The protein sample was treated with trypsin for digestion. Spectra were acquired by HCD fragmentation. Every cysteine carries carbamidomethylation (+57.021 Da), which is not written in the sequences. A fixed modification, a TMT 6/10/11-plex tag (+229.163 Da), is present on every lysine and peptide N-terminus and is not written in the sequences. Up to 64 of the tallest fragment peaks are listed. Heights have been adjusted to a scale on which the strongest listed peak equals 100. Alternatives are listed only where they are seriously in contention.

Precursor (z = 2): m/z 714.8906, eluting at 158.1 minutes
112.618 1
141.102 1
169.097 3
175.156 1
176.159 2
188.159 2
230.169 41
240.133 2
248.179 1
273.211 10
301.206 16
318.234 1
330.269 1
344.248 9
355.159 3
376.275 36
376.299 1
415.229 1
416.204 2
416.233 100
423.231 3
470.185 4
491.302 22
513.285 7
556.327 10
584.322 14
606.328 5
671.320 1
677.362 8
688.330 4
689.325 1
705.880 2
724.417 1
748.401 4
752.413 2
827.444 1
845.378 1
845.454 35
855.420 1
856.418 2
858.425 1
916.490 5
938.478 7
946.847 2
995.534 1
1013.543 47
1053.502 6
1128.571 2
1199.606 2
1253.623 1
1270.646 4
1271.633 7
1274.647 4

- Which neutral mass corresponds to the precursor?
  1427.767 Da [(m/z − 1.00728) × 2].

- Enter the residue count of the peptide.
  10 residues in total.

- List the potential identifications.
  ADPAPAADDK (secure, 99%)

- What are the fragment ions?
  b2 416.233, y8 1013.543, cleaved tag 230.169, y1 376.275, y6 845.454, y2 491.302, b1 301.206, b4 584.322, a1 273.211, a4 556.327, y4 677.362, b8 938.478, b3 513.285, b9 1053.502, y3 606.328, y7 916.490, y5 748.401, internal PAADD 470.185, internal PA 169.097, y6(2+) 423.231, internal PAAD 355.159, parent-H2O(2+) 705.880, internal APA 240.133, b6 752.413, y9 1128.571, y8-H2O 995.534, y6-H2O 827.444, internal PA-CO 141.102, a6 724.417

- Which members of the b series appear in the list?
  b1, b2, b3, b4, b6, b8 and b9.